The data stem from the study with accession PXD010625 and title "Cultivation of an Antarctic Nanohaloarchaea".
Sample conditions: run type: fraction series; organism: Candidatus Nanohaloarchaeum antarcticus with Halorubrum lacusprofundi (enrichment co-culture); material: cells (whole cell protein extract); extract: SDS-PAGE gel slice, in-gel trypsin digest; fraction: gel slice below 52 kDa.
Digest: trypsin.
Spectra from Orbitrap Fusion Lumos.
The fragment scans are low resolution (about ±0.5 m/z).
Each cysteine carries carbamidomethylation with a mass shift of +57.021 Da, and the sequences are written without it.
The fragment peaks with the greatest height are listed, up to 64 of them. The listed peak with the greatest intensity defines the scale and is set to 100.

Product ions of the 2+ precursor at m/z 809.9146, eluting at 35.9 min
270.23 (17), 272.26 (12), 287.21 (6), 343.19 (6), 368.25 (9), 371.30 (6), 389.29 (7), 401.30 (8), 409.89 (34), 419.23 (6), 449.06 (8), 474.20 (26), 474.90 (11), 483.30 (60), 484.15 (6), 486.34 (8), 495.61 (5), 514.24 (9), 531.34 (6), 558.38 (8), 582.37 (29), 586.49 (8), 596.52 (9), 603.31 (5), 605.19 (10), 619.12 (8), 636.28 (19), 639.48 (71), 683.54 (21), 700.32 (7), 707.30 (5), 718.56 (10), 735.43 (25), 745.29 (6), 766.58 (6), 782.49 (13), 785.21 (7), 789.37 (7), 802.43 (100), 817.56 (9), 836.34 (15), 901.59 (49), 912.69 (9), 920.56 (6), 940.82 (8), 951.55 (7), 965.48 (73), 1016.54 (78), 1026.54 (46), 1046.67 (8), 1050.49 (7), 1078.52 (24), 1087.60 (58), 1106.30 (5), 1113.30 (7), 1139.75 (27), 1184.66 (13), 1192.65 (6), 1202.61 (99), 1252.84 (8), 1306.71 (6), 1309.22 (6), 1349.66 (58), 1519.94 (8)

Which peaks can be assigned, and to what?
  802.43 y7
  1202.61 y11
  1016.54 y9
  639.48 y6
  1087.60 y10
  1349.66 y12
  901.59 y8
  582.37 y5
  270.23 b3
  1184.66 y11-H2O
  272.26 y2
  718.56 b7
  817.56 b8
  514.24 b5-H2O
  1519.94 y14
  700.32 b7-H2O
  389.29 a4
  789.37 a8
  371.30 y3
  603.31 b6

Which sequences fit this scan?
1) VGLFDADVYGPNVPR	99%

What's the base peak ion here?
The ion y7 gives the peak at m/z 802.43; it corresponds to the last 7 residues (YGPNVPR), charge 1+.